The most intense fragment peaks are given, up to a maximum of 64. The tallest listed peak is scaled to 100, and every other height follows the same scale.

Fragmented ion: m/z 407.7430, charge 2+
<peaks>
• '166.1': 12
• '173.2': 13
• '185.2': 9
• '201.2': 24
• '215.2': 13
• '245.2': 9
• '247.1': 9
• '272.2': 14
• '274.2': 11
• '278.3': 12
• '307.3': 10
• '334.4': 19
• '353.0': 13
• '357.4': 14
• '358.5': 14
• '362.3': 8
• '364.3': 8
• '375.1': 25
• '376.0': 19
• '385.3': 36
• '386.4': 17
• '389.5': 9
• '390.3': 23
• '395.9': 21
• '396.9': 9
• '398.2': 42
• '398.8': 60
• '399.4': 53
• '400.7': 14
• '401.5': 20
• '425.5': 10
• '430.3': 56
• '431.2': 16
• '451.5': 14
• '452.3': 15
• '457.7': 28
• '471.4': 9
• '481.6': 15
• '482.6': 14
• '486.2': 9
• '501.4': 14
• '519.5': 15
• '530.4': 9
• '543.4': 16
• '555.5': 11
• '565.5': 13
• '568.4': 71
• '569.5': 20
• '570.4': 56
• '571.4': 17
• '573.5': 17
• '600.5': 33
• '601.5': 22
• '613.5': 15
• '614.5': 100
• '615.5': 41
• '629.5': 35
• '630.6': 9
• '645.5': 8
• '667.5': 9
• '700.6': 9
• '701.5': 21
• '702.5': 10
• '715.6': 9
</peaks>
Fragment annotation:
y4	430.3
y5	543.4
y6	614.5
y7	701.5
b2	201.2
b3	272.2
b4	385.3
a2	173.2
precursor-H2O 2+	398.8
y4 M+1	431.2
y6 M+1	615.5
y7 M+1	702.5
Rank 1: ISALPSAR
Confidence: 98%
Close rivals: none close
Modifications: none
Molecular formula: C35H63N11O11
Mass error: +0.7 ppm
Matched intensity: 31%
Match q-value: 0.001

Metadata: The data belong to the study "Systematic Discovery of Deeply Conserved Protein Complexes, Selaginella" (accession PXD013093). The sample derives from Selaginella moellendorffii. Recorded for this sample: run type: fraction series; material: green tissue; extract: native protein extract, size exclusion chromatography; fraction: SEC fraction 04. Protein digestion was performed with trypsin. Acquired on Orbitrap Fusion Lumos. The fragment scans are low resolution (about ±0.5 m/z).